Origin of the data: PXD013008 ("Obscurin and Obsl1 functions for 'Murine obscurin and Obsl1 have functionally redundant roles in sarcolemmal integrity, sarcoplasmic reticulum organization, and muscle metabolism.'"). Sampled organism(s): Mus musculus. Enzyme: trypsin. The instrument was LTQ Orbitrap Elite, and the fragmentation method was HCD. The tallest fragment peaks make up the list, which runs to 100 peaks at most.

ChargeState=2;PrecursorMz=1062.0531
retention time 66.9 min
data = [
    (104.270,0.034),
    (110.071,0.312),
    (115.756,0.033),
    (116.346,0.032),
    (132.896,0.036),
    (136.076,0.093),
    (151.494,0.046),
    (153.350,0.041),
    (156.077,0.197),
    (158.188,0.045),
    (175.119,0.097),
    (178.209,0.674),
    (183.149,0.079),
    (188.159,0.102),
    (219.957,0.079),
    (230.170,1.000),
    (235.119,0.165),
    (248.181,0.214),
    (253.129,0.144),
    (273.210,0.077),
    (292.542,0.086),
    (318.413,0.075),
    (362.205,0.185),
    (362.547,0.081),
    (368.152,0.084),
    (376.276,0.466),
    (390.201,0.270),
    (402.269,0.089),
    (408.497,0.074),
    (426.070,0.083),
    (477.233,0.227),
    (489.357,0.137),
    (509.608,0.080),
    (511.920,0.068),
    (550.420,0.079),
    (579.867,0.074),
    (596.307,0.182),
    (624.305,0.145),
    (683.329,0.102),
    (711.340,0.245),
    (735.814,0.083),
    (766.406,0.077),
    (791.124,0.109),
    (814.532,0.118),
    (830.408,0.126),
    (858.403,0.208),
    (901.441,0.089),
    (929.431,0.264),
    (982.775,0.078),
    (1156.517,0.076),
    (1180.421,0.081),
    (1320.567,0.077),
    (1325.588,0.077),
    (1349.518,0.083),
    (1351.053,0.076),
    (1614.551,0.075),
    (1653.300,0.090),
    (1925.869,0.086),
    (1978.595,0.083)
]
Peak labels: 230.17 = intact tag, 362.21 = a1, 376.28 = y1, 390.20 = b1, 477.23 = b2, 489.36 = y2, 596.31 = a3, 624.31 = b3, 711.34 = b4, 830.41 = a5, 858.40 = b5, 901.44 = a6, 929.43 = b6, 1156.52 = b9-18
ID: [TMT6plex]-C[Carbamidomethyl]SFSFASGTAM[Oxidation]LELK[TMT6plex] (99%)
Modifications: a TMT 6/10/11-plex tag on the N-terminus, carbamidomethylation on C1, oxidation on M11 and a TMT 6/10/11-plex tag on K15 | Calculated mass: 2122.0844 Da | Error: +3.4 ppm | Intensity explained: 44% | Bond coverage: 8 of 14 | Neutral mass: 2122.092 Da